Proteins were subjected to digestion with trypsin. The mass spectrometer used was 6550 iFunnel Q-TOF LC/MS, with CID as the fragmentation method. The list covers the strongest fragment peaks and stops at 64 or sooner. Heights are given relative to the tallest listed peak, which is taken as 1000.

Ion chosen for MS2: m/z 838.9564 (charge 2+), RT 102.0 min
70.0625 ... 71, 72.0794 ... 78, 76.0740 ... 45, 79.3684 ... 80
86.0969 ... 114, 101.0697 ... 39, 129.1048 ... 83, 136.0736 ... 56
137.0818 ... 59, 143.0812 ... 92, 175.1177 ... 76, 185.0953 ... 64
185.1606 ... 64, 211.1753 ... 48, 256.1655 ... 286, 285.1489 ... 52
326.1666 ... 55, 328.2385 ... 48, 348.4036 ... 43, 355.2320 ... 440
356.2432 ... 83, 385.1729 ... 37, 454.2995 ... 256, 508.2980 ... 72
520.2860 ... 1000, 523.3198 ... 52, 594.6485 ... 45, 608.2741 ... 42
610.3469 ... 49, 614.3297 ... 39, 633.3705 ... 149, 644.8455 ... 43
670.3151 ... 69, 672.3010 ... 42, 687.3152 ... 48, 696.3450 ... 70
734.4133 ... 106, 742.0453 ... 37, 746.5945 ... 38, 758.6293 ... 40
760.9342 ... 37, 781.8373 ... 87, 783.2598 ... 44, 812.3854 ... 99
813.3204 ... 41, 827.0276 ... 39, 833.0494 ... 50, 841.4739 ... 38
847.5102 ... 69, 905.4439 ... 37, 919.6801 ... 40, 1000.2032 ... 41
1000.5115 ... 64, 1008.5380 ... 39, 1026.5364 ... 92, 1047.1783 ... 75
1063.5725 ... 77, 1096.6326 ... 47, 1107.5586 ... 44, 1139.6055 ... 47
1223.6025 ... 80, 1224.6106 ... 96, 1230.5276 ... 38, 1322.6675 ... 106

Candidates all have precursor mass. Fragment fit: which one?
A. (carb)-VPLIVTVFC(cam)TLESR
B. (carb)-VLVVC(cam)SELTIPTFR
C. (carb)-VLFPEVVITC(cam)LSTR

B, which is (carb)-VLVVC(cam)SELTIPTFR.

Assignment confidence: probable
Marked peaks:
70.0625 immonium P
72.0794 immonium V
86.0969 immonium L/I
143.0812 b1
175.1177 y1
256.1655 b2
355.2320 b3
454.2995 b4
520.2860 y4
614.3297 b5
633.3705 y5
734.4133 y6
812.3854 b7-H2O
847.5102 y7
1026.5364 b9-H2O
1063.5725 y9
1139.6055 b10-H2O
1223.6025 y10
1224.6106 y10 isotope
1322.6675 y11